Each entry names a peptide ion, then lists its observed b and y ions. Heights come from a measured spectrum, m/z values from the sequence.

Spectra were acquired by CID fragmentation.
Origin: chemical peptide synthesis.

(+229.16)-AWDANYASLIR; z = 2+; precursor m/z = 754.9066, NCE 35
```
[288.203, 1] = y2
[301.207, 13] = b1
[401.287, 2] = y3
[487.287, 9] = b2
[488.319, 7] = y4
[559.356, 5] = y5
[602.314, 100] = b3
[673.351, 4] = b4
[722.420, 6] = y6
[787.394, 15] = b5
[836.462, 4] = y7
[907.500, 87] = y8
[950.457, 7] = b6
[1021.494, 8] = b7
[1022.527, 18] = y9
[1108.526, 7] = b8
[1208.606, 17] = y10
[1221.610, 7] = b9
[1334.694, 11] = b10
```

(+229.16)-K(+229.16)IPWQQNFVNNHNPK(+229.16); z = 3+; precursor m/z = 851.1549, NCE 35
```
[350.760, 4] = b2^2
[362.719, 4] = y4^2
[376.276, 32] = y1
[399.286, 1] = b3^2
[473.328, 100] = y2
[476.762, 5] = y6^2
[492.326, 8] = b4^2
[526.296, 6] = y7^2
[556.355, 10] = b5^2
[587.371, 56] = y3
[599.830, 8] = y8^2
[620.384, 20] = b6^2
[656.852, 6] = y9^2
[677.406, 45] = b7^2
[700.512, 34] = b2
[720.881, 6] = y10^2
[724.430, 18] = y4
[750.940, 35] = b8^2
[784.910, 8] = y11^2
[797.565, 10] = b3
[800.474, 59] = b9^2
[838.473, 8] = y5
[857.496, 9] = b10^2
[877.950, 1] = y12^2
[914.517, 15] = b11^2
[926.476, 20] = y13^2
[952.516, 26] = y6
[983.644, 58] = b4
[1040.068, 99] = b13^2
[1051.585, 10] = y7
[1088.594, 7] = b14^2
[1111.703, 13] = b5
[1198.653, 46] = y8
[1239.761, 5] = b6
[1312.696, 8] = y9
[1353.804, 5] = b7
[1440.755, 1] = y10
[1500.873, 7] = b8
[1599.941, 7] = b9
[1713.984, 4] = b10
[1828.027, 2] = b11
[1851.945, 2] = y13
```

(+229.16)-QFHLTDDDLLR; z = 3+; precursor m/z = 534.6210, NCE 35
```
[175.119, 5] = y1
[288.203, 2] = y2
[321.682, 100] = b3^2
[358.229, 8] = b1
[378.224, 41] = b4^2
[401.287, 22] = y3
[424.211, 1] = y7^2
[428.748, 25] = b5^2
[480.753, 10] = y8^2
[486.261, 14] = b6^2
[505.297, 32] = b2
[516.314, 18] = y4
[543.775, 8] = b7^2
[549.283, 3] = y9^2
[601.288, 42] = b8^2
[622.817, 4] = y10^2
[631.341, 18] = y5
[642.356, 53] = b3
[657.830, 17] = b9^2
[714.372, 7] = b10^2
[746.368, 34] = y6
[755.440, 3] = b4
[847.416, 74] = y7
[960.500, 20] = y8
```

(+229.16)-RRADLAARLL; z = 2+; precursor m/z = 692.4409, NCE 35
```
[386.271, 10] = b1
[401.287, 2] = y3
[421.264, 1] = b5^2
[456.782, 1] = b6^2
[472.324, 2] = y4
[492.301, 2] = b7^2
[499.809, 2] = y9^2
[542.372, 10] = b2
[543.361, 9] = y5
[570.352, 21] = b8^2
[613.410, 22] = b3
[626.894, 74] = b9^2
[656.445, 100] = y6
[728.436, 38] = b4
[771.472, 11] = y7
[841.521, 2] = b5
[842.509, 10] = y8
[912.558, 1] = b6
[983.595, 3] = b7
[998.611, 10] = y9
```

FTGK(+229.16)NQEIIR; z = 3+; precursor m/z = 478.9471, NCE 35
```
[175.119, 13] = y1
[201.147, 2] = y3^2
[249.123, 20] = b2
[288.203, 16] = y2
[306.145, 3] = b3
[329.698, 2] = y5^2
[332.205, 22] = b4^2
[386.719, 11] = y6^2
[389.226, 22] = b5^2
[401.287, 26] = y3
[453.256, 41] = b6^2
[517.777, 13] = b7^2
[530.330, 53] = y4
[565.348, 23] = y7^2
[574.319, 5] = b8^2
[593.859, 100] = y8^2
[630.861, 12] = b9^2
[644.383, 32] = y9^2
[658.388, 14] = y5
[663.403, 6] = b4
[772.431, 15] = y6
[777.446, 1] = b5
```

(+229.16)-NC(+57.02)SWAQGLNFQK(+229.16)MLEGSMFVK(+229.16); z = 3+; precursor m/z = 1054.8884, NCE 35
```
[344.213, 11] = b1
[376.276, 32] = y1
[377.230, 6] = y4^2
[475.344, 11] = y2
[504.244, 11] = b2
[513.778, 3] = y7^2
[570.320, 5] = y8^2
[591.276, 19] = b3
[622.413, 17] = y3
[753.453, 21] = y4
[777.355, 33] = b4
[814.469, 27] = y10^2
[840.485, 14] = y5
[848.392, 25] = b5
[878.499, 17] = y11^2
[897.507, 67] = y6
[946.996, 54] = b12^2
[952.033, 25] = y12^2
[976.451, 36] = b6
[1009.054, 36] = y13^2
[1012.516, 79] = b13^2
[1026.549, 63] = y7
[1033.472, 63] = b7
[1065.596, 10] = y14^2
[1069.058, 14] = b14^2
[1094.107, 41] = y15^2
[1133.579, 100] = b15^2
[1139.633, 17] = y8
[1146.556, 19] = b8
[1158.136, 17] = y16^2
[1162.090, 14] = b16^2
[1193.655, 51] = y17^2
[1205.606, 27] = b17^2
[1260.599, 16] = b9
[1270.674, 27] = y9
[1286.695, 27] = y18^2
[1330.211, 21] = y19^2
[1344.661, 21] = b19^2
[1394.195, 19] = b20^2
[1407.668, 13] = b10
[1410.226, 14] = y20^2
[1535.726, 8] = b11
[1627.932, 3] = y10
[1755.990, 2] = y11
```

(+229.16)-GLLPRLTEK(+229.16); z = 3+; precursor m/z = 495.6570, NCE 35
```
[287.192, 8] = b1
[303.687, 6] = y3^2
[360.229, 2] = y4^2
[376.276, 74] = y1
[383.760, 74] = b5^2
[400.276, 38] = b2
[438.279, 5] = y5^2
[440.303, 5] = b6^2
[486.806, 30] = y6^2
[490.826, 2] = b7^2
[505.318, 44] = y2
[513.360, 100] = b3
[543.348, 16] = y7^2
[555.348, 58] = b8^2
[599.890, 14] = y8^2
[606.366, 70] = y3
[610.413, 4] = b4
[719.450, 56] = y4
[972.604, 1] = y6
```

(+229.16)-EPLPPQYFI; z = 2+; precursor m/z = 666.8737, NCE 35
```
[279.170, 12] = y2
[359.213, 5] = b1
[442.234, 8] = y3
[456.266, 1] = b2
[569.350, 100] = b3
[570.292, 18] = y4
[764.398, 79] = y6
[877.482, 8] = y7
[891.514, 21] = b6
[974.535, 5] = y8
[1054.577, 29] = b7
```